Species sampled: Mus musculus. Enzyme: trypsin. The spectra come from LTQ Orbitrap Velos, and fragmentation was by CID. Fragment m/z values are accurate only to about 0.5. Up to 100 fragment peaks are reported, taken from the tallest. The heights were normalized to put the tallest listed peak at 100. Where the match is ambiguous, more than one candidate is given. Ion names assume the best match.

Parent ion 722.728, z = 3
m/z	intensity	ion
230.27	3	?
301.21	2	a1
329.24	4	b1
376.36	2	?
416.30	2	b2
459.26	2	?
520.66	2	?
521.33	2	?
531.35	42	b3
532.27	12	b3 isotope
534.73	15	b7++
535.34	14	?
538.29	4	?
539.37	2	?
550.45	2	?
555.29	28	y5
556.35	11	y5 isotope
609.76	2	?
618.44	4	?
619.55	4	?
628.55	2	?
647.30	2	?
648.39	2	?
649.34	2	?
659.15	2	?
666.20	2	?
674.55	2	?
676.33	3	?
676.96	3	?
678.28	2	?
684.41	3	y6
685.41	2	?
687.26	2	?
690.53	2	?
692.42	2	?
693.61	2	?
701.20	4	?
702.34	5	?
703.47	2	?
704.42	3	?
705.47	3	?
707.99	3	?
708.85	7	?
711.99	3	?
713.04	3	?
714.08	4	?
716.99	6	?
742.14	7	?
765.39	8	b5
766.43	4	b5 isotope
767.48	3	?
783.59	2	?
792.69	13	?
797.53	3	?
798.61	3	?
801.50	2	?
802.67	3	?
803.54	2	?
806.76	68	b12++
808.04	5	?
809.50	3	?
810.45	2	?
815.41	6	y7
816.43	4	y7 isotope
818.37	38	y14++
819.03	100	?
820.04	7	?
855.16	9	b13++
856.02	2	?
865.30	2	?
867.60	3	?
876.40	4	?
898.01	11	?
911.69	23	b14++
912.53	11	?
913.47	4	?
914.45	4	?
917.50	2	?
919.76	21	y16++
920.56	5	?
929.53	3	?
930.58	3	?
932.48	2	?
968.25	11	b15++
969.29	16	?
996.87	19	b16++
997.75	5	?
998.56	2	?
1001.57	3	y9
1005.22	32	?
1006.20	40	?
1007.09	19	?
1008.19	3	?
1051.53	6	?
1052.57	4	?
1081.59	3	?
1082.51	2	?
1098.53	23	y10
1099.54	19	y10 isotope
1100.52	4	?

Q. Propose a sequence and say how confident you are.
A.
  [TMT6plex]-VSDSFFRPSVMEPILGR, 99%

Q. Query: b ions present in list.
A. b1, b2, b3, b5, b7, b12, b13, b14, b15 and b16.

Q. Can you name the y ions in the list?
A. y5, y6, y7, y9, y10, y14 and y16.

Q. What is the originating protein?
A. Perilipin-1 (Plin1, Q8CGN5), residues 491 to 507.

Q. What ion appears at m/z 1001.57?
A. What appears at m/z 1001.57 is y9, namely the last 9 residues (SVMEPILGR), charge 1+.